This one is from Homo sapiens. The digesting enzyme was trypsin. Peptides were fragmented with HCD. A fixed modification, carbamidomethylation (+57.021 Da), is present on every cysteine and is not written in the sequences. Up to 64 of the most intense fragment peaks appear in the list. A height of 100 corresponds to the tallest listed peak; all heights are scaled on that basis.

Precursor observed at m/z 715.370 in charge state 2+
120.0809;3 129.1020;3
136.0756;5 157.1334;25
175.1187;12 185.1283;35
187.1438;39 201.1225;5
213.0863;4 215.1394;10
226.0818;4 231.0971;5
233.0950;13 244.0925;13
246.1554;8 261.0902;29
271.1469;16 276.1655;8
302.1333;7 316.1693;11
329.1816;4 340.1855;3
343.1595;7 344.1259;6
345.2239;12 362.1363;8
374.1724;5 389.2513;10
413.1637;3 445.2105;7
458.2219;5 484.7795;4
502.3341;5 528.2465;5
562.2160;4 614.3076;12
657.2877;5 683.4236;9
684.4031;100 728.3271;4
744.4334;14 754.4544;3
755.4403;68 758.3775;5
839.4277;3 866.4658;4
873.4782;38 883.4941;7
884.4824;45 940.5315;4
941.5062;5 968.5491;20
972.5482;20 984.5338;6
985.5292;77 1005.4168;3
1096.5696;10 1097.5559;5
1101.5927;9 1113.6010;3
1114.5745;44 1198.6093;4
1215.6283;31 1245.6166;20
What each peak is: 684.4031 = y6; 985.5292 = y9; 755.4403 = y7; 884.4824 = y8; 1114.5745 = y10; 185.1283 = b2; 261.0902 = int. ME; 157.1334 = a2; 1245.6166 = y11; 233.0950 = int. ME-CO; 175.1187 = y1; 345.2239 = y3; 614.3076 = y11-H2O 2+; 316.1693 = b3; 1096.5696 = y10-H2O; 246.1554 = y2; 362.1363 = int. MET; 445.2105 = b4; 302.1333 = int. TEA; 344.1259 = int. MET-H2O; 231.0971 = int. ET; 657.2877 = b6-H2O; 1097.5559 = y10-NH3; 528.2465 = b5-H2O; 374.1724 = int. LME; 866.4658 = y8-H2O; 728.3271 = b7-H2O; 213.0863 = int. ET-H2O; 340.1855 = int. PLQ(+0.98)
Candidates: {"ALMETEAPLQ(+0.98)VAR": "confident, 99%"}
Monoisotopic mass: 1428.7283 Da | Bonds covered: 9 of 12 | Source protein: Tektin-3 (TEKT3, Q9BXF9) | Residues: 184-196 | Protein's organism: Homo sapiens | Stretches of unproven order: A1-L2, P8-Q10